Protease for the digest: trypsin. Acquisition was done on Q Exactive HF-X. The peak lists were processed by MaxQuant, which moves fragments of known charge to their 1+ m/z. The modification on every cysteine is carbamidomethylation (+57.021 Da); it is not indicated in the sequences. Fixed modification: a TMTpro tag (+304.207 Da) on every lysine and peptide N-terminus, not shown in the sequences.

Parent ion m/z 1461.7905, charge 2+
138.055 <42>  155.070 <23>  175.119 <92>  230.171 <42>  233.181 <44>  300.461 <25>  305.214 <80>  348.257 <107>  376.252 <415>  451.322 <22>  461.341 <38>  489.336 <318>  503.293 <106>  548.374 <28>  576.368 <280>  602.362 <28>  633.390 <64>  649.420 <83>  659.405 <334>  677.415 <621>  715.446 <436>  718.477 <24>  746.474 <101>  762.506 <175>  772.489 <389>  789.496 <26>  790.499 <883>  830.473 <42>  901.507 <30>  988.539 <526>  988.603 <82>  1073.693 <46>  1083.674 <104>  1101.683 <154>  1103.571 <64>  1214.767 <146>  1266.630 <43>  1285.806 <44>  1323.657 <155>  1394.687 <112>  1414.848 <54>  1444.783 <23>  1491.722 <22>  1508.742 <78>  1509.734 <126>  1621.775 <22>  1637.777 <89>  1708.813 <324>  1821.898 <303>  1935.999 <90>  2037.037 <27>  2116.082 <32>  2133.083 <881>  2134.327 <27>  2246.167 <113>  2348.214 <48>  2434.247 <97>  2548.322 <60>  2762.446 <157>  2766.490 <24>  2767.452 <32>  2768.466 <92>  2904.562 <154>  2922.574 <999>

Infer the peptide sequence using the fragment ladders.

The 2+ precursor ion, m/z 1461.7905, has neutral mass 2921.566 Da.

y series from the C-terminal end, starting value H2O + H+ (19.018):
y1 175.119: +156.101 = R
y? 503.293: +328.174 = a gap (residues unknown)
y? 602.362: +99.069 = V
y? 715.446: +113.084 = L/I
y? 830.473: +115.027 = D
y? 901.507: +71.034 = A
y? 988.539: +87.032 = S
y? 1103.571: +115.032 = D
y? 1266.630: +163.059 = Y
y? 1323.657: +57.027 = G
y? 1394.687: +71.030 = A
y? 1508.742: +114.055 = N
y? 1637.777: +129.035 = E
y? 1708.813: +71.036 = A
y? 1821.898: +113.085 = L/I
y? 2133.083: +311.185 = a gap (residues unknown)
y? 2246.167: +113.084 = L/I
y? 2434.247: +188.080 = tentatively G + M, or S + T, order unknown
Subtract the last y ion from the whole peptide (MH+): 488.33 = tentatively A + L/I, after taking off the terminal +304.21, order unknown

In the b series, reading runs from the N-terminus and begins at a proton (1.007):
b1 376.252: +375.245 = A with the terminal +304.21
b2 489.336: +113.084 = L/I
b3 576.368: +87.032 = S
b4 677.415: +101.047 = T
b5 790.499: +113.084 = L/I
b7 988.603: +198.104 = tentatively P + T, order unknown
b8 1101.683: +113.080 = L/I
b9 1214.767: +113.084 = L/I
b10 1285.806: +71.039 = A
b11 1414.848: +129.042 = E

What the steps support is ALSTL<gap 198.104>LLAENAGYDSADLV<gap 328.174>R; they leave the rest open. Each L may be isoleucine.

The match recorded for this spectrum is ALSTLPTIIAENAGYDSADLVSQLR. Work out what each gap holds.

198.104: PT, 198.100 by calculation
328.174: SQL, 328.175 by calculation
Total: 2921.567 Da calculated, 2921.566 Da from the precursor.

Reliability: confident, 99%
Fragment annotation: [(175.119, "y1"), (305.214, "whole tag"), (348.257, "a1"), (376.252, "b1"), (461.341, "a2"), (489.336, "b2"), (503.293, "y4"), (548.374, "a3"), (576.368, "b3"), (602.362, "y5"), (649.420, "a4"), (659.405, "b4-H2O"), (677.415, "b4"), (715.446, "y6"), (762.506, "a5"), (772.489, "b5-H2O"), (790.499, "b5"), (830.473, "y7"), (901.507, "y8"), (988.539, "y9"), (988.603, "b7"), (1073.693, "a8"), (1083.674, "b8-H2O"), (1101.683, "b8"), (1103.571, "y10"), (1214.767, "b9"), (1266.630, "y11"), (1285.806, "b10"), (1323.657, "y12"), (1394.687, "y13"), (1414.848, "b11"), (1508.742, "y14"), (1509.734, "y14+i"), (1637.777, "y15"), (1708.813, "y16"), (1821.898, "y17"), (2133.083, "y20"), (2246.167, "y21"), (2434.247, "y23"), (2922.574, "precursor")]